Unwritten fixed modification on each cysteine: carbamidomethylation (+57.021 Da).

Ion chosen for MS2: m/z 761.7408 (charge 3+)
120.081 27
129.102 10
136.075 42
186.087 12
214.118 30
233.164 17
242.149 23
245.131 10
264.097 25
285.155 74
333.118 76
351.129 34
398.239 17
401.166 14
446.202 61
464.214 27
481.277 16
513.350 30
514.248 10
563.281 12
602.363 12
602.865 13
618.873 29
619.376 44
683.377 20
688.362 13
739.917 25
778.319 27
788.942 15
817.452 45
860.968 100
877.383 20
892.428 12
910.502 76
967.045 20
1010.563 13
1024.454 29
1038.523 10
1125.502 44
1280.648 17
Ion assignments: 513.350 y4 | 788.942 y14++ | 817.452 y15++ | 860.968 y16++ | 910.502 y17++ | 967.045 y18++ | 1010.563 y19++ | 264.097 b2 | 351.129 b3 | 464.214 b4 | 563.281 b5 | 129.102 y1-H2O | 333.118 b3-H2O | 446.202 b4-H2O | 136.075 immonium Y
Assignment: (+43.01)-GYSLVSGGTDNHLVLVDLRPK
Confidence: probable
Also possible: none in contention
Chemical formula: C100H163N29O32 | Calculated monoisotopic mass: 2282.2019 Da | Precursor error: -0.6 ppm | Bonds covered: 7 of 20 | Protein's organism: Homo sapiens | Observed mass: 2282.201 Da

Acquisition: Sample origin: Homo sapiens. Proteolysis was carried out with trypsin. Ion dissociation was performed by HCD.